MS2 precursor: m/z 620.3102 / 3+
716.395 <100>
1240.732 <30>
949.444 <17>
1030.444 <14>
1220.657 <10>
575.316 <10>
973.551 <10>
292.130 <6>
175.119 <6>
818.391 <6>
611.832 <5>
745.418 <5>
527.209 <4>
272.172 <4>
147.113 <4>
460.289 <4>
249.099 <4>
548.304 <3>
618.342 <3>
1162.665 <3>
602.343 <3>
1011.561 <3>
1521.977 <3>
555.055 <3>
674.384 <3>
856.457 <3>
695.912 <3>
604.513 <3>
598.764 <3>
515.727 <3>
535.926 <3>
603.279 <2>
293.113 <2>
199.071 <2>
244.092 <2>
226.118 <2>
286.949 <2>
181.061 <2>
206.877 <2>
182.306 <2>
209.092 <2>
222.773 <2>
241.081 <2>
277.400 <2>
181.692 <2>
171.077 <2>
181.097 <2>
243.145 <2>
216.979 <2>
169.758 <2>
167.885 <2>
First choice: NKEQSAEENIPASSLNK (high)
Modified residues: none; Formula: C76H127N23O31; Explained intensity: 41%; Bonds covered: 5 of 16; Species: Mus musculus; Neutral mass: 1857.909 Da; Order taken from the database: N1-K2, E3-N9, P11-A12, S13-N16
Assigned peaks: 147.113 y1+, 548.304 y5+, 716.395 y7+, 243.145 b2+, 1030.444 b9+, 515.727 b9++, 226.118 b2-NH3+, 244.092 int. EN

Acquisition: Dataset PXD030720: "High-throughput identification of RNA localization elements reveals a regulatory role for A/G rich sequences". Origin (species): Mus musculus. Desthiobiotinylated in vitro transcribed RNA probes on streptavidin beads incubated with differentiated CAD or N2a cell lysate; eluates TCA-precipitated, microwave-assisted trypsin digestion; nanoAcquity UPLC with Q Exactive, HCD; MaxQuant label-free. Recorded for this sample: material: RNA pull-down eluate from differentiated neuronal cell lysate; extract: desthiobiotinylated RNA affinity purification. Protease for the digest: trypsin. Instrument | Q Exactive HF. These are deconvoluted peaks, so an ion of higher charge, the precursor included, can appear at its 1+ m/z.